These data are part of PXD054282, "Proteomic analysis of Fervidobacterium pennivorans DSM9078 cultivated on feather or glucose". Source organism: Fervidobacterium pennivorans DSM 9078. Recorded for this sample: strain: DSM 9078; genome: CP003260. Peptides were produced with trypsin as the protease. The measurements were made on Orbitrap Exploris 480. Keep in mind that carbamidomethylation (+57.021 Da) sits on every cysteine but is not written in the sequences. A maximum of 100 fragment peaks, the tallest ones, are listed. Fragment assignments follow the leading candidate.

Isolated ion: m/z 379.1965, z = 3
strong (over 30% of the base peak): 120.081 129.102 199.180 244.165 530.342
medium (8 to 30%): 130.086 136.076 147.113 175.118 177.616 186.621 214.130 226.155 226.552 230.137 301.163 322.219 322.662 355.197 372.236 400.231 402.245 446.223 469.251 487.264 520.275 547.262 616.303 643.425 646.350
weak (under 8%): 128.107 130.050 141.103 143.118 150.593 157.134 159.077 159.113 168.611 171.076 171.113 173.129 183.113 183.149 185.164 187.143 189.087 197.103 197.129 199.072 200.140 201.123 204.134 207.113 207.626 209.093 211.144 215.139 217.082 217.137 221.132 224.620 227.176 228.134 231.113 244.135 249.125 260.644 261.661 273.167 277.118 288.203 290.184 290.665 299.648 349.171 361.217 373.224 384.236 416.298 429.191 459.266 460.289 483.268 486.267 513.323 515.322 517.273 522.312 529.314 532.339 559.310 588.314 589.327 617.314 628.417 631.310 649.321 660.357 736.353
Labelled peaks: 147.113 -> y1 | 244.165 -> y2 | 520.275 -> y4 | 260.644 -> y4^2+ | 649.321 -> y5 | 736.353 -> y6 | 214.130 -> b2 | 301.163 -> b3 | 400.231 -> b4 | 487.264 -> b5 | 244.135 -> b5^2+ | 616.303 -> b6 | 129.102 -> y1-H2O | 130.086 -> y1-NH3 | 226.155 -> y2-H2O | 355.197 -> y3-H2O | 631.310 -> y5-H2O | 197.103 -> b2-NH3 | 469.251 -> b5-H2O | 299.648 -> b6-H2O^2+ | 273.167 -> a3 | 372.236 -> a4 | 459.266 -> a5 | 588.314 -> a6 | 120.081 -> imm(F)
Matches: {"GRSVSEFEPK": "99%"}
PTMs: none; Chemical formula: C49H78N14O17; Share of listed intensity explained: 45%; Cleavages seen: 7 of 9; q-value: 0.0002; Protein match: ABC-type dipeptide transport system, periplasmic component (Ferpe_0761, H9UBI5); Residues: 62-71; Measured neutral mass: 1134.568 Da; Residues the ladder does not order: G1-R2, F7-E8